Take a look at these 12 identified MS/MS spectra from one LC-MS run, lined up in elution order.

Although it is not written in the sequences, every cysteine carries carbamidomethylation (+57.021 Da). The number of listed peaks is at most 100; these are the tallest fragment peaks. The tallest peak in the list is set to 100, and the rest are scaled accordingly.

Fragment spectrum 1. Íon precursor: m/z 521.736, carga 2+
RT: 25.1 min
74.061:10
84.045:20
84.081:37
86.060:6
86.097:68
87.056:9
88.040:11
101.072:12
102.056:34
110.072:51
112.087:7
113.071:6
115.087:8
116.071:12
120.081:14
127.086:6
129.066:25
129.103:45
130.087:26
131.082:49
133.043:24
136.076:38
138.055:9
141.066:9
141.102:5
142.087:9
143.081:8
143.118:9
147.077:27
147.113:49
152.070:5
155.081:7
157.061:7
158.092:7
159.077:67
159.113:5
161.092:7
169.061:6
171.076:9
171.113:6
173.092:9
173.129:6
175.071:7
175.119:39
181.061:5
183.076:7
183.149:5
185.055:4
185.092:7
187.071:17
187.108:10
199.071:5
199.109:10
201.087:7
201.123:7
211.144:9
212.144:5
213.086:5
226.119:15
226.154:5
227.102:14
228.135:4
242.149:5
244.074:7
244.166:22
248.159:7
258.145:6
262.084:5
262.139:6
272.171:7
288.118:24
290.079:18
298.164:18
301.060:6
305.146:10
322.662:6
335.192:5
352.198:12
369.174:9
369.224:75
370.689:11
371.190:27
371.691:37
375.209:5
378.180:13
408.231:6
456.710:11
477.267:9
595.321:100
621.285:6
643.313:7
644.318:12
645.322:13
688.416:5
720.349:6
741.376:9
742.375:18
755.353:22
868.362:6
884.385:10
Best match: SAECPEPPR
Certainty: 99%
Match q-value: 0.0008; Neutral mass: 1041.457 Da; Order taken from the database: S1-A2, P5-E6
Peak assignments:
m/z 595.321: y5+
m/z 369.224: y3+
m/z 159.077: b2+
m/z 131.082: a2+
m/z 175.119: y1+
m/z 102.056: imm(E)
m/z 288.118: b3+
m/z 133.043: imm(C(cam))
m/z 755.353: y6+
m/z 84.045: imm(E-H2O)
m/z 298.164: y5++
m/z 378.180: y6++
m/z 352.198: y3-NH3+
m/z 884.385: y7+
m/z 369.174: y6-H2O++
m/z 141.066: b2-H2O+
m/z 158.092: y1-NH3+
m/z 112.087: imm(R-NH3)
m/z 272.171: y2+

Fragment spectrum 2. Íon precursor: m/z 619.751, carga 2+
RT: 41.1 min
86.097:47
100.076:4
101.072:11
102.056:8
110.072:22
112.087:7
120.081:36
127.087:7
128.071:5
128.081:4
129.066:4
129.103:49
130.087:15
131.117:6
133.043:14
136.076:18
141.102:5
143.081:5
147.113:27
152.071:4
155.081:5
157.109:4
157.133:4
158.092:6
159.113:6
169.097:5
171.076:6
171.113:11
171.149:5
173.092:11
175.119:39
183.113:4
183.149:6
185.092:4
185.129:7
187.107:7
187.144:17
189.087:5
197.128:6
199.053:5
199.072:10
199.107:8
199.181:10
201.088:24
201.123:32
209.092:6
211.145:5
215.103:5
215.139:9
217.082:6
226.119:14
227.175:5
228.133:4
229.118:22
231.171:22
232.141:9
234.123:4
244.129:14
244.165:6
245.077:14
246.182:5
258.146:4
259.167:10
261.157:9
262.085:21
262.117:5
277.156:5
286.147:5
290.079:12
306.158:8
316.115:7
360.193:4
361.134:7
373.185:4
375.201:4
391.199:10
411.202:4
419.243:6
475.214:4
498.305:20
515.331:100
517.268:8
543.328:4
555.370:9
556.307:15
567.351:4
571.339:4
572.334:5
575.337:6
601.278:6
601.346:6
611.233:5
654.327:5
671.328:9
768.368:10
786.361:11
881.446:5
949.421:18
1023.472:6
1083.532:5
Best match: CEYDDHIMR
Certainty: 99%
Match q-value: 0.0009; Neutral mass: 1237.487 Da; Order taken from the database: C1-E2
Peak assignments:
m/z 86.097: imm(L/I)
m/z 175.119: y1+
m/z 110.072: imm(H)
m/z 262.085: a2+
m/z 136.076: imm(Y)
m/z 949.421: y7+
m/z 556.307: y4+
m/z 133.043: a1+
m/z 290.079: b2+
m/z 786.361: y6+
m/z 671.328: y5+
m/z 102.056: imm(E)
m/z 306.158: y2+
m/z 112.087: imm(R-NH3)
m/z 158.092: y1-NH3+
m/z 419.243: y3+
m/z 611.233: precursor-NH3++
m/z 157.109: y1-H2O+
m/z 475.214: y7++

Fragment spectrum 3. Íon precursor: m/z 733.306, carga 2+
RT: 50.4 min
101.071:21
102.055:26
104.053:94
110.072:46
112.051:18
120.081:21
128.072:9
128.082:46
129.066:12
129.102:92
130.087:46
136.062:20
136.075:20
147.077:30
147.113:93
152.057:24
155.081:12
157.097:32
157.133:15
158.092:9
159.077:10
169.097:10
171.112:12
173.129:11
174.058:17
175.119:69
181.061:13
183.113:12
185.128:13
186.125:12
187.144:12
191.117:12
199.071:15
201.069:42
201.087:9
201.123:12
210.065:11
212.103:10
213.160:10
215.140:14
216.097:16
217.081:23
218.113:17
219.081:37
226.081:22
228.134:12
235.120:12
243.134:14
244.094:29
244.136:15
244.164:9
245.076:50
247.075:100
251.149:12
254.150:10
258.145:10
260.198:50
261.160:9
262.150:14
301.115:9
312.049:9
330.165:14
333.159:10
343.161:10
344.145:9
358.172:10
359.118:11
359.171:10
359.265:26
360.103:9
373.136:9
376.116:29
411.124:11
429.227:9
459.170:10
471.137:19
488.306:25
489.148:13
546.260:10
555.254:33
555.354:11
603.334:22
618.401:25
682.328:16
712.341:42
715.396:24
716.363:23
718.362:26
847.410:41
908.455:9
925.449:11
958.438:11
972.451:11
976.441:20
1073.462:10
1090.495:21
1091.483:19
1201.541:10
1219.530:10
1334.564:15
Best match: MDENEEDDEVIK
Certainty: 99%
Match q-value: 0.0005; Neutral mass: 1464.597 Da; Order taken from the database: none
Peak assignments:
m/z 247.075: b2+
m/z 104.053: imm(M)
m/z 147.113: y1+
m/z 129.102: y1-H2O+
m/z 260.198: y2+
m/z 130.087: y1-NH3+
m/z 847.410: y7+
m/z 219.081: a2+
m/z 376.116: b3+
m/z 102.055: imm(E)
m/z 359.265: y3+
m/z 718.362: y6+
m/z 488.306: y4+
m/z 603.334: y5+
m/z 1090.495: y9+
m/z 976.441: y8+
m/z 1334.564: y11+
m/z 489.148: int EEDD
m/z 359.118: int DEN
m/z 958.438: y8-H2O+
m/z 1201.541: y10-H2O+
m/z 1073.462: y9-NH3+
m/z 1219.530: y10+
m/z 459.170: int DDEV
m/z 360.103: int EDD
m/z 373.136: int ENE
m/z 344.145: int DEV

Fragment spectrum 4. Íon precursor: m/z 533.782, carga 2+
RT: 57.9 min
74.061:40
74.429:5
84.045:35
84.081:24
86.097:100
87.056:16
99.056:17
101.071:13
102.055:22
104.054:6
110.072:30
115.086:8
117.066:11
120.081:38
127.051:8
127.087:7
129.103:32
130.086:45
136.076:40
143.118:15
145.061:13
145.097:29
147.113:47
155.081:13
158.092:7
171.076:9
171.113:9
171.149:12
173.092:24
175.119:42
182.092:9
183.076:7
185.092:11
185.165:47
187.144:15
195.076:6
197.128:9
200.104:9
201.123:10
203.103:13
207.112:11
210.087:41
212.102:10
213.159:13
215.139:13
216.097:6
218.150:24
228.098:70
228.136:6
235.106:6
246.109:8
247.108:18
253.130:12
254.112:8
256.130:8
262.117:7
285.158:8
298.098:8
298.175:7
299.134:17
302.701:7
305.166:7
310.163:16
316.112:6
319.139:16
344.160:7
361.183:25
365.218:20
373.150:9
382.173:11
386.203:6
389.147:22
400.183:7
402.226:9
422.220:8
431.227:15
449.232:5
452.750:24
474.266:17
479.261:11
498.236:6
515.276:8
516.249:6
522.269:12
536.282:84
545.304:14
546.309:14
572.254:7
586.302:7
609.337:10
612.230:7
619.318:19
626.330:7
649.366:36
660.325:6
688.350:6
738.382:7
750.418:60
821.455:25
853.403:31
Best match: GSTATLGNFAK
Certainty: 99%
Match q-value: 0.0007; Neutral mass: 1065.549 Da; Order taken from the database: G1-S2
Peak assignments:
m/z 86.097: imm(L/I)
m/z 536.282: y5+
m/z 228.098: b3-H2O+
m/z 750.418: y7+
m/z 147.113: y1+
m/z 130.086: y1-NH3+
m/z 74.061: imm(T)
m/z 120.081: imm(F)
m/z 649.366: y6+
m/z 129.103: y1-H2O+
m/z 821.455: y8+
m/z 218.150: y2+
m/z 84.081: imm(K-NH3)
m/z 452.750: y9-H2O++
m/z 365.218: y3+
m/z 299.134: b4-H2O+
m/z 87.056: imm(N)
m/z 319.139: int GNF
m/z 145.061: b2+
m/z 117.066: a2+
m/z 479.261: y4+
m/z 201.123: y2-NH3+
m/z 402.226: y8-H2O++
m/z 127.051: b2-H2O+
m/z 285.158: int LGN
m/z 246.109: b3+
m/z 400.183: b5-H2O+
m/z 386.203: int TLGN

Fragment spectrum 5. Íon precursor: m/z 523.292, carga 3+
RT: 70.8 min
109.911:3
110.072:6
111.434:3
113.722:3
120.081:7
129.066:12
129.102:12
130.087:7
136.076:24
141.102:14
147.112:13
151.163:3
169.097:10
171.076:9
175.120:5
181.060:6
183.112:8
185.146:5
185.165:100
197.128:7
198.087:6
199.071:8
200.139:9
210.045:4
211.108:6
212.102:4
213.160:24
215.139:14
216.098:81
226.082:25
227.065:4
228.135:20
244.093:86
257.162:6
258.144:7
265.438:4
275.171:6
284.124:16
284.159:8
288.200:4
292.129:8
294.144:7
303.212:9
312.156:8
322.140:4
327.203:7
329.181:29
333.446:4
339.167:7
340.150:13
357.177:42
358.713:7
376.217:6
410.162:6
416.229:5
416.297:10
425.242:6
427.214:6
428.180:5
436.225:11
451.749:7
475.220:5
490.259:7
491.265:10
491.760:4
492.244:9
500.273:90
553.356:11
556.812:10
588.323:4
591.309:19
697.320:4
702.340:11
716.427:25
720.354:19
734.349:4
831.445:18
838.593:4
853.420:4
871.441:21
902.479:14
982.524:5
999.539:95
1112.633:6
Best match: VLNELPADYHLRK
Certainty: 99%
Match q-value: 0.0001; Neutral mass: 1566.854 Da; Order taken from the database: V1-L2
Peak assignments:
m/z 185.165: a2+
m/z 999.539: y8+
m/z 500.273: y8++
m/z 244.093: int NE
m/z 216.098: int NE-CO
m/z 357.177: int LNE
m/z 226.082: int NE-H2O
m/z 716.427: y5+
m/z 136.076: imm(Y)
m/z 213.160: b2+
m/z 228.135: int LN
m/z 831.445: y6+
m/z 284.124: int PAD
m/z 902.479: y7+
m/z 141.102: int PA-CO
m/z 147.112: y1+
m/z 129.102: y1-H2O+
m/z 553.356: y4+
m/z 491.265: y8-H2O++
m/z 556.812: y9++
m/z 416.297: y3+
m/z 169.097: int PA
m/z 200.139: y3-NH3++
m/z 303.212: y2+
m/z 358.713: y5++
m/z 451.749: y7++
m/z 130.087: y1-NH3+
m/z 339.167: int LNE-H2O
m/z 327.203: b3+
m/z 1112.633: y9+
m/z 110.072: imm(H)
m/z 416.229: y6++
m/z 982.524: y8-NH3+
m/z 491.760: y8-NH3++

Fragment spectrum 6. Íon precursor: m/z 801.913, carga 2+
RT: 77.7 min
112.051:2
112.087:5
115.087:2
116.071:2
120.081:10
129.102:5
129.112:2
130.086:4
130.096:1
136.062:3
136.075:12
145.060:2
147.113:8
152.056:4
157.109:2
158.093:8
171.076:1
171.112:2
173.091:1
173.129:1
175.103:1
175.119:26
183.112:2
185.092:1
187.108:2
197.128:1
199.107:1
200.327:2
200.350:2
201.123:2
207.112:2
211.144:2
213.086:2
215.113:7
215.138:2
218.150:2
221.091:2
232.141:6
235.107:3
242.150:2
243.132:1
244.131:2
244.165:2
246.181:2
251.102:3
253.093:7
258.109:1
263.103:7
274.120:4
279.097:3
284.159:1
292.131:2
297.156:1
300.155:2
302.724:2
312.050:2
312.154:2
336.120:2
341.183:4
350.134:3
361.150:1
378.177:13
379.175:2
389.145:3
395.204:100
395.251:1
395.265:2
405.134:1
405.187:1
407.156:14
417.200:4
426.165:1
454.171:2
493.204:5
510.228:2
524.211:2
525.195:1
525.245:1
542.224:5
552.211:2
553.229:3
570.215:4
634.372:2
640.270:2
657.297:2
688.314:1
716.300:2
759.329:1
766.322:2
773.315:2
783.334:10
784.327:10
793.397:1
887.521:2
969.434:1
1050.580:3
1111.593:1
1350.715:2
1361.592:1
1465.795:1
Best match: HDSNVYGPVSTSLVK
Certainty: 90%
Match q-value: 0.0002; Neutral mass: 1601.811 Da; Order taken from the database: H1-D2, S3-N4, P8-V9, S10-L13
Peak assignments:
m/z 136.075: imm(Y)
m/z 147.113: y1+
m/z 253.093: b2+
m/z 129.102: y1-H2O+
m/z 130.086: y1-NH3+
m/z 553.229: b5+
m/z 1050.580: y10+
m/z 716.300: b6+
m/z 454.171: b4+
m/z 246.181: y2+
m/z 773.315: b7+
m/z 887.521: y9+
m/z 634.372: y6+
m/z 1350.715: y13+
m/z 793.397: precursor-NH3++
m/z 969.434: b9+

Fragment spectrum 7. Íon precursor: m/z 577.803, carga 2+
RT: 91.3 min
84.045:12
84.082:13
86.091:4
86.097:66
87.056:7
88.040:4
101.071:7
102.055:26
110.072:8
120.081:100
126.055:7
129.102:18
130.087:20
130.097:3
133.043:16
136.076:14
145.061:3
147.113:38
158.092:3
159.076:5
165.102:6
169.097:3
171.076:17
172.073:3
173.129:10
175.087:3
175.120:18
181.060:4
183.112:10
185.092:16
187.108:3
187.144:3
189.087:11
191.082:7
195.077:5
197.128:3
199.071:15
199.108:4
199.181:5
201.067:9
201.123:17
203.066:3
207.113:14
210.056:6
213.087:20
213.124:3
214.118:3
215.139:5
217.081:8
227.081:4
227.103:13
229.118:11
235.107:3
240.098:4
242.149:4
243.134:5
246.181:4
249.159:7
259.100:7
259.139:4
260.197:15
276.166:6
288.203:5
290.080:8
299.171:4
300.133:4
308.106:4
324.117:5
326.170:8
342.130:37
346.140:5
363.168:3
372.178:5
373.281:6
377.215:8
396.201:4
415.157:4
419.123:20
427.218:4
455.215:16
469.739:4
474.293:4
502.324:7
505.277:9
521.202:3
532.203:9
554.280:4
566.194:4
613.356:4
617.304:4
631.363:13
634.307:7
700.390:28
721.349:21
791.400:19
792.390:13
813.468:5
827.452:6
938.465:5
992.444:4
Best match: DPEIPEVEVK
Certainty: 99%
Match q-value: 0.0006; Neutral mass: 1153.591 Da; Order taken from the database: D1-P2, P5-E6, V7-E8
Peak assignments:
m/z 86.097: imm(L/I)
m/z 147.113: y1+
m/z 342.130: b3+
m/z 700.390: y6+
m/z 102.055: imm(E)
m/z 130.087: y1-NH3+
m/z 213.087: b2+
m/z 129.102: y1-H2O+
m/z 185.092: a2+
m/z 455.215: b4+
m/z 84.082: imm(K-NH3)
m/z 84.045: imm(E-H2O)
m/z 326.170: int PEV
m/z 324.117: b3-H2O+
m/z 195.077: b2-H2O+
m/z 813.468: y7+
m/z 246.181: y2+
m/z 474.293: y4+
m/z 427.218: a4+
m/z 554.280: int PEVEV
m/z 88.040: a1+

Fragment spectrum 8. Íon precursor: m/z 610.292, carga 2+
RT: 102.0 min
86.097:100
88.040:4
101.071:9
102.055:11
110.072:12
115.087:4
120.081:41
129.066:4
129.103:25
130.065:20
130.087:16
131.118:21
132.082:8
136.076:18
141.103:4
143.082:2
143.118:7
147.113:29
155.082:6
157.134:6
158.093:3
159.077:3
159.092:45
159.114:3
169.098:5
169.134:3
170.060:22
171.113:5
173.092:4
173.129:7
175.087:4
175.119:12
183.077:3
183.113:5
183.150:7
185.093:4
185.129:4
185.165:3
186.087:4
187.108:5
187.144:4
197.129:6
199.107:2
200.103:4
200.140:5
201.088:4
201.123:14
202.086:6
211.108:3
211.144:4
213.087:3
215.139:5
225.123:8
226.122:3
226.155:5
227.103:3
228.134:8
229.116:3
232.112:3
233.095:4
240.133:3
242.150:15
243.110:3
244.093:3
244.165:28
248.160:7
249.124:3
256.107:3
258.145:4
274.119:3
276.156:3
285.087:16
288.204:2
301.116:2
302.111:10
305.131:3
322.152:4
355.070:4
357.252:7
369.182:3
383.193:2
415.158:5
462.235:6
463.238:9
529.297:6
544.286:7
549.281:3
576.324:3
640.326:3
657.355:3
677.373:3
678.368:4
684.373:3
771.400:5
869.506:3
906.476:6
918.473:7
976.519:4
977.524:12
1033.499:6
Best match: WDFNQGDLPK
Certainty: 99%
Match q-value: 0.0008; Neutral mass: 1218.569 Da; Order taken from the database: G6-D7
Peak assignments:
m/z 86.097: imm(L/I)
m/z 159.092: imm(W)
m/z 120.081: imm(F)
m/z 147.113: y1+
m/z 244.165: y2+
m/z 129.103: y1-H2O+
m/z 130.087: y1-NH3+
m/z 302.111: b2+
m/z 101.071: imm(Q)
m/z 918.473: y8+
m/z 357.252: y3+
m/z 1033.499: y9+
m/z 529.297: y5+
m/z 771.400: y7+
m/z 415.158: int NQGD
m/z 226.155: y2-H2O+
m/z 88.040: imm(D)
m/z 657.355: y6+
m/z 274.119: a2+
m/z 640.326: y6-NH3+
m/z 383.193: int GDLP
m/z 301.116: int QGD

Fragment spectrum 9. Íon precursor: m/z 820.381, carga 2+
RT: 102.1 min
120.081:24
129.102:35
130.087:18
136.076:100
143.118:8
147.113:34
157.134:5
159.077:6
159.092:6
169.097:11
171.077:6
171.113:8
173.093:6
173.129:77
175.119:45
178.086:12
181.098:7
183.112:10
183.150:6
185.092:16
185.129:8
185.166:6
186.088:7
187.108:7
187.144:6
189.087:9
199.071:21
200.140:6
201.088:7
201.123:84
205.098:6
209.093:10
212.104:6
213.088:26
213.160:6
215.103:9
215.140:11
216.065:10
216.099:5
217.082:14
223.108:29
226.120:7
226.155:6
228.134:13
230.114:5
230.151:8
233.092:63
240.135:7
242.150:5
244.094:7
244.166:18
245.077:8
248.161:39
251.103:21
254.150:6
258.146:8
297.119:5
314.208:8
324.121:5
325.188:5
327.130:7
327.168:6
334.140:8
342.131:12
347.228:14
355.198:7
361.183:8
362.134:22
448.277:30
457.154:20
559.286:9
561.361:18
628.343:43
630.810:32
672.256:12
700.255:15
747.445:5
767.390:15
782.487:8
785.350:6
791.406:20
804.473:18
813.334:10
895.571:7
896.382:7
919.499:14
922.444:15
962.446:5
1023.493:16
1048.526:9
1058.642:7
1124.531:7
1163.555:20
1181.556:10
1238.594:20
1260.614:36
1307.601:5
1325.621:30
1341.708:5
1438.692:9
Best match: YSEPDEDGWITVTK
Certainty: 99%
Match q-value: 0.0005; Neutral mass: 1638.747 Da; Order taken from the database: Y1-S2, D7-G8
Peak assignments:
m/z 136.076: imm(Y)
m/z 233.092: b2-H2O+
m/z 248.161: y2+
m/z 1260.614: y11+
m/z 129.102: y1-H2O+
m/z 147.113: y1+
m/z 630.810: y11++
m/z 448.277: y4+
m/z 223.108: a2+
m/z 362.134: b3-H2O+
m/z 251.103: b2+
m/z 1163.555: y10+
m/z 457.154: int PDED
m/z 130.087: y1-NH3+
m/z 561.361: y5+
m/z 700.255: int PDEDGW
m/z 347.228: y3+
m/z 919.499: y8+
m/z 342.131: int EPD
m/z 1048.526: y9+
m/z 314.208: int ITV
m/z 230.151: y2-H2O+
m/z 159.092: imm(W)
m/z 324.121: int EPD-H2O
m/z 747.445: y6+

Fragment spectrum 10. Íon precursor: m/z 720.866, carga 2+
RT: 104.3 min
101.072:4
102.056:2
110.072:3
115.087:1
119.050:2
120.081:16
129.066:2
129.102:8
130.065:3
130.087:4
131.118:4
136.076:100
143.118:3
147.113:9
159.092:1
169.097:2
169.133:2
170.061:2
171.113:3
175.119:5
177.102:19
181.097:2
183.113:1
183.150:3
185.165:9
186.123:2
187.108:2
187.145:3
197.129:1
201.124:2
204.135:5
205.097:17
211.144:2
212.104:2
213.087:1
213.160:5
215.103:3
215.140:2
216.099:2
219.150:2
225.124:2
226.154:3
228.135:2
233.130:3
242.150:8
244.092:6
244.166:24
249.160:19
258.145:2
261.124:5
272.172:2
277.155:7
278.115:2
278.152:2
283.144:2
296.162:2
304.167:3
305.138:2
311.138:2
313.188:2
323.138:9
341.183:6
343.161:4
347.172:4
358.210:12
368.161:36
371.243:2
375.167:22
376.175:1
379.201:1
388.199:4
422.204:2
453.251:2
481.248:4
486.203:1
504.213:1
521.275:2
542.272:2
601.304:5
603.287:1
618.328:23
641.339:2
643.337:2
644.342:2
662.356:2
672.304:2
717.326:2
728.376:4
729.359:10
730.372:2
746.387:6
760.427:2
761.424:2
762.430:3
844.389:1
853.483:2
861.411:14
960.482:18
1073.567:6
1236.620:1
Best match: GFYIVDQPYNPK
Certainty: 99%
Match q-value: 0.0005; Neutral mass: 1439.717 Da; Order taken from the database: G1-F2
Peak assignments:
m/z 136.076: imm(Y)
m/z 368.161: b3+
m/z 244.166: y2+
m/z 618.328: y5+
m/z 375.167: int PYN
m/z 177.102: a2+
m/z 249.160: int YI-CO
m/z 960.482: y8+
m/z 205.097: b2+
m/z 120.081: imm(F)
m/z 861.411: y7+
m/z 358.210: y3+
m/z 729.359: y6-NH3+
m/z 185.165: int IV-CO
m/z 147.113: y1+
m/z 129.102: y1-H2O+
m/z 277.155: int YI
m/z 341.183: y3-NH3+
m/z 1073.567: y9+
m/z 244.092: int DQ
m/z 746.387: y6+
m/z 261.124: int PY
m/z 213.160: int IV
m/z 601.304: y5-NH3+
m/z 101.072: imm(Q)
m/z 130.087: y1-NH3+
m/z 343.161: int VDQ
m/z 481.248: b4+
m/z 233.130: int PY-CO
m/z 226.154: y2-H2O+
m/z 215.103: int VD
m/z 187.108: int VD-CO
m/z 278.115: int YN
m/z 453.251: a4+
m/z 212.104: int NP
m/z 216.099: int DQ-CO
m/z 521.275: y4+
m/z 311.138: int FY
m/z 283.144: int FY-CO
m/z 422.204: y7-H2O++
m/z 844.389: y7-NH3+
m/z 504.213: int DQPY
m/z 1236.620: y10+

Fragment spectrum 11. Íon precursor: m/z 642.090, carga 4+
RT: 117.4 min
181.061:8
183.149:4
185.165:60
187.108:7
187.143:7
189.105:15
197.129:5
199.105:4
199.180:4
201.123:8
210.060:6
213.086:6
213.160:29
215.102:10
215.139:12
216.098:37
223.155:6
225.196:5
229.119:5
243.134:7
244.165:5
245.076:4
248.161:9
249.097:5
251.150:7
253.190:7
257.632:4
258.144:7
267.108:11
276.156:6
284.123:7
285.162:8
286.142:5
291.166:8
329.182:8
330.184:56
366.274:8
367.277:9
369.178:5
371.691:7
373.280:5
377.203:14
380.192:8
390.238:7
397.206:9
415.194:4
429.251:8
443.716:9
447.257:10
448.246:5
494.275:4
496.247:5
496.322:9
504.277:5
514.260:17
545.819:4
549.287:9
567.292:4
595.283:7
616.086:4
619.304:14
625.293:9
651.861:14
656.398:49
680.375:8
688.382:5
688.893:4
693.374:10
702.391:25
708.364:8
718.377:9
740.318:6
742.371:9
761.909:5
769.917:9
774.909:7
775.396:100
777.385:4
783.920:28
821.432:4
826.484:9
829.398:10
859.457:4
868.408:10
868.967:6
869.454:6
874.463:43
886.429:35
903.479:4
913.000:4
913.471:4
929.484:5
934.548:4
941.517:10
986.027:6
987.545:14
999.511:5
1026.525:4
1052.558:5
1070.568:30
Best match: SQLEHILLRPDTYIGSVEHTEK
Certainty: 99%
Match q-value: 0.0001; Neutral mass: 2564.331 Da; Order taken from the database: S1-Q2, E4-H5, P10-D11, V17-E18, E21-K22
Peak assignments:
m/z 775.396: b13-NH3++
m/z 216.098: b2+
m/z 886.429: y8+
m/z 783.920: b13++
m/z 702.391: b12++
m/z 514.260: y4+
m/z 189.105: y3++
m/z 377.203: y3+
m/z 651.861: b11++
m/z 829.398: y7+
m/z 868.408: y8-H2O+
m/z 693.374: b12-H2O++
m/z 742.371: y6+
m/z 625.293: y5-H2O+
m/z 443.716: y8++
m/z 708.364: b6+
m/z 380.192: int LEH
m/z 329.182: b3+
m/z 680.375: a6+
m/z 258.144: y2-H2O+
m/z 595.283: b5+
m/z 774.909: b13-H2O++
m/z 371.691: y6++
m/z 868.967: b15++
m/z 276.156: y2+
m/z 986.027: y17++
m/z 496.247: y4-H2O+
m/z 999.511: y9+
m/z 929.484: y16++
m/z 934.548: b8+
m/z 257.632: y4++
m/z 545.819: b9++
m/z 903.479: b16-H2O++
m/z 567.292: a5+
m/z 1026.525: b18++

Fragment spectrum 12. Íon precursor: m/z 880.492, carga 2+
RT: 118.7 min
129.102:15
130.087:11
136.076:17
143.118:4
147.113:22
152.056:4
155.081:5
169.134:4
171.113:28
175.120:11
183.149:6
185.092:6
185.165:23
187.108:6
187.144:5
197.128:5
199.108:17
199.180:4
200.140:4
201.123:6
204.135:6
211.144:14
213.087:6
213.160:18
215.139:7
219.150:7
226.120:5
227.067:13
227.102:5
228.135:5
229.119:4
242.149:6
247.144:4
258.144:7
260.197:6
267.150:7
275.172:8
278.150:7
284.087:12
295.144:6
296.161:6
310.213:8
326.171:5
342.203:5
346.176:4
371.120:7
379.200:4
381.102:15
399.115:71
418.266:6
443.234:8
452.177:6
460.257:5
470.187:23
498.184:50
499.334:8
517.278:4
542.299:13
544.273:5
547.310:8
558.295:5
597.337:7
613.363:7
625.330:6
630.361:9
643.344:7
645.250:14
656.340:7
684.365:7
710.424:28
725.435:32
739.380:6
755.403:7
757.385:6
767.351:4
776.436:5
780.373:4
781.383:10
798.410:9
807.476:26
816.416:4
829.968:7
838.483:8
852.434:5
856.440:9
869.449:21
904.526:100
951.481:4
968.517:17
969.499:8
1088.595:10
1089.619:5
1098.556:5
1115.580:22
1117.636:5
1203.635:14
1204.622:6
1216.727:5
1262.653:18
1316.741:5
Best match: TPPTFVNVPPPPAGIQK
Certainty: 99%
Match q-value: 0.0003; Neutral mass: 1758.969 Da; Order taken from the database: T4-F5, P12-I15
Peak assignments:
m/z 904.526: y9+
m/z 710.424: y7+
m/z 171.113: a2+
m/z 807.476: y8+
m/z 147.113: y1+
m/z 199.108: b2+
m/z 129.102: y1-H2O+
m/z 542.299: int PPTFV
m/z 130.087: y1-NH3+
m/z 275.172: y2+
m/z 656.340: int PPTFVN
m/z 643.344: b6+
m/z 829.968: y16++
m/z 613.363: y6+
m/z 278.150: b3-H2O+
m/z 258.144: y2-NH3+
m/z 296.161: b3+
m/z 625.330: b6-H2O+
m/z 242.149: int AGI
m/z 757.385: b7+
m/z 739.380: b7-H2O+
m/z 1117.636: y11+
m/z 226.120: int PAG
m/z 460.257: int FVNV
m/z 544.273: b5+
m/z 379.200: b4-H2O+
m/z 517.278: int PPPPAG
m/z 346.176: int PTF

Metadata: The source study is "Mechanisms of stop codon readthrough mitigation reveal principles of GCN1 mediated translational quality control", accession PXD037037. Species listed for the study: Caenorhabditis elegans and Homo sapiens. Digestion of the proteins employed trypsin. Measured on Q Exactive HF (HCD).